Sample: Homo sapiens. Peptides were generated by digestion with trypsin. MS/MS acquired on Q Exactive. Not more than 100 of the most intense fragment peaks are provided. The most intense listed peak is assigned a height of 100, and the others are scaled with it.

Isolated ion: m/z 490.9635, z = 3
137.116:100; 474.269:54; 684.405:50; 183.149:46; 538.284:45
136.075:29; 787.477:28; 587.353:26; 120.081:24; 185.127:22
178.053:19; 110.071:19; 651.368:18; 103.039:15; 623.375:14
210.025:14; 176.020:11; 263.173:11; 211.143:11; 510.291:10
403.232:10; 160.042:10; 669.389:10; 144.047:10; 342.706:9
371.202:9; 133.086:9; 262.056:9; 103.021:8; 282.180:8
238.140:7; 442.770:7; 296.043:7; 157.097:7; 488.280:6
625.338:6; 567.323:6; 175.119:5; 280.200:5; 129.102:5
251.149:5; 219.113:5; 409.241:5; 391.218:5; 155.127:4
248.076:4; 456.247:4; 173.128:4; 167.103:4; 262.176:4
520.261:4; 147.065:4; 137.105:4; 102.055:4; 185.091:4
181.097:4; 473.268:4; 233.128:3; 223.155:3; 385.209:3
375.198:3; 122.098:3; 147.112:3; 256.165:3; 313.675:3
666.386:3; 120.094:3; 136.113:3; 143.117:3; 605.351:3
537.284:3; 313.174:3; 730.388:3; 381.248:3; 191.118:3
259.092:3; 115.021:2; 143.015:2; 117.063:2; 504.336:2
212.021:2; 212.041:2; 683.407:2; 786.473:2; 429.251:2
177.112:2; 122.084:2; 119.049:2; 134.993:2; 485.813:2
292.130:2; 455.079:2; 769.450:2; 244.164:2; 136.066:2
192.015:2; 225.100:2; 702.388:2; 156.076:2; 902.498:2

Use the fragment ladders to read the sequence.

The precursor sits at m/z 490.9635 with charge 3+, so the neutral mass is 1469.869 Da.

Series: y; read from: C-terminus; start: water plus a proton (19.018):
y1 185.127: +166.109 = R(+10.01)
y2 256.165: +71.038 = A
y3 403.232: +147.067 = F
y4 474.269: +71.037 = A
y5 587.353: +113.084 = L/I
y6 684.405: +97.052 = P
Spacing between the final y ion and MH+: 786.47 = an unread stretch

The b ions, taken from the N-terminus, build up from a proton (1.007):
b ion 280.200: +279.193 = an unread stretch
b ion 409.241: +129.041 = E
b ion 538.284: +129.043 = E
b ion 651.368: +113.084 = L/I
b ion 787.477: +136.109 = K(+8.01)

The steps fix {279.193}EELK(+8.01)PLAFAR(+10.01), where a mass stands for residues that they leave open. Any L could be I.

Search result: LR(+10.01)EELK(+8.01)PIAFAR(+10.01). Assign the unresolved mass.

279.193 = LR(+10.01) (calculated 279.193)
Its calculated mass is 1469.871 Da, and the precursor gives 1469.869.

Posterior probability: 0.99
Peak labels:
  102.055 E immonium
  120.081 F immonium
  185.127 y1
  256.165 y2
  263.173 b2-NH3
  280.200 b2
  282.180 int. PIA
  342.706 y6 2+
  381.248 a3
  403.232 y3
  409.241 b3
  429.251 int. PIAF
  442.770 b7 2+
  474.269 y4
  510.291 a4
  538.284 b4
  587.353 y5
  623.375 a5
  651.368 b5
  684.405 y6
  787.477 b6